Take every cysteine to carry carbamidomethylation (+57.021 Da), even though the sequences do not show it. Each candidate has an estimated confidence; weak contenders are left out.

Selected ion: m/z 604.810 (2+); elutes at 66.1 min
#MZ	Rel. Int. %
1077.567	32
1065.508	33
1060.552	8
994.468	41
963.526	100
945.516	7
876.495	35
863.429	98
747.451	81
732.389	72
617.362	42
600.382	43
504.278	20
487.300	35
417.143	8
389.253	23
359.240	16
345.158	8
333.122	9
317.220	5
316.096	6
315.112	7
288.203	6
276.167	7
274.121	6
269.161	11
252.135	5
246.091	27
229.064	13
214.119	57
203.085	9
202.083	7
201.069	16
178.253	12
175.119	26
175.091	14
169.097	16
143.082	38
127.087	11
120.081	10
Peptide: MNSEFIQALR
Certainty: 0.99
Runners-up: nothing close
Mods: none; Chemical formula: C52H85N15O16S; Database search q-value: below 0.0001; Residues whose order the peaks leave open: none
Fragment annotation: 175.119 y1, 288.203 y2, 359.240 y3, 487.300 y4, 600.382 y5, 747.451 y6, 876.495 y7, 963.526 y8, 1077.567 y9, 246.091 b2, 333.122 b3, 945.516 y8-18, 1060.552 y9-17, 229.064 b2-17, 315.112 b3-18, 316.096 b3-17, 202.083 int(NS), 120.081 imm F
Probable second peptide in the scan: AAAMMDIDLTR, charge 2, m/z 604.29; its peaks: 143.082 b2, 214.119 b3, 276.167 y2, 345.158 b4, 389.253 y3, 504.278 y4, 617.362 y5, 732.389 y6, 863.429 y7, 994.468 y8, 1065.508 y9

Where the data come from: Taxon: Moorella thermoacetica ATCC 39073. Peptides were produced with trypsin as the protease. Instrument used: Orbitrap Fusion Lumos. Fragmentation used: HCD.